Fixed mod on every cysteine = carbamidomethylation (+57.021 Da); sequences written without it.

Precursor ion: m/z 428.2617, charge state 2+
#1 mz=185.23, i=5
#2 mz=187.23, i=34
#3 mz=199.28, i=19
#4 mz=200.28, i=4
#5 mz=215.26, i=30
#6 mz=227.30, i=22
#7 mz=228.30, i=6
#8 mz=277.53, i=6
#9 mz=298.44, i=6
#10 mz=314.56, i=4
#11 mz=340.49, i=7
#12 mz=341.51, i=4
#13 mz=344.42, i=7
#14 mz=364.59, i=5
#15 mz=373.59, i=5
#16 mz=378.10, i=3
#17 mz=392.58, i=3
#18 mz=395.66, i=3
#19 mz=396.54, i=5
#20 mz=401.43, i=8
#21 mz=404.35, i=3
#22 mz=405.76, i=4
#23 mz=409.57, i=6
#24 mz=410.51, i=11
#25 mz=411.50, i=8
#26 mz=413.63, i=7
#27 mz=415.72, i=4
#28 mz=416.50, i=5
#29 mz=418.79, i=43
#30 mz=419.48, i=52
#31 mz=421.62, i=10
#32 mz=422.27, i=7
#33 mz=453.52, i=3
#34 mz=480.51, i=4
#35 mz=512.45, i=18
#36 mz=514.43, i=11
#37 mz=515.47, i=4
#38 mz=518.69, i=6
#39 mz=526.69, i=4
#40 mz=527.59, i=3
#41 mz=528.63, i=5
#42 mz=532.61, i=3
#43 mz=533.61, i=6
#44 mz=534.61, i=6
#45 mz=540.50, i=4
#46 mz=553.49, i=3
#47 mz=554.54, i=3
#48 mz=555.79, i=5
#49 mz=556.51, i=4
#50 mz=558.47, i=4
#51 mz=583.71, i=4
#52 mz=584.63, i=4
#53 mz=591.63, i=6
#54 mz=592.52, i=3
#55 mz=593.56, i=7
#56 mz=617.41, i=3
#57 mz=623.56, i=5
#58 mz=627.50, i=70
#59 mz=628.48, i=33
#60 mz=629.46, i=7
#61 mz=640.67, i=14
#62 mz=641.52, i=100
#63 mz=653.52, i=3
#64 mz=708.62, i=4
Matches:
1. TLETLIR[+10.0083] 55%
2. TLETLLR[+10.0083] 40%
Mass alone cannot separate the I and L versions.
Observed mass: 854.509 Da
Peaks accounted for, assuming the first: 185.23 [y1] | 187.23 [a2] | 215.26 [b2] | 298.44 [y2] | 344.42 [b3] | 419.48 [p-H2O++] | 512.45 [y4] | 540.50 [b5-H2O] | 558.47 [b5] | 623.56 [y5-H2O] | 641.52 [y5] | 653.52 [b6-H2O]

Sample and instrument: In terms of species, the sample is from Homo sapiens. Sample conditions: strain: HCT116; material: cells; treatment: anti-FLAG immunoprecipitation (iChIP of p16INK4A locus). The peptides result from digestion with trypsin. The instrument was LTQ Orbitrap Velos, and the fragmentation method was CID. The fragment scans are low resolution (about ±0.5 m/z).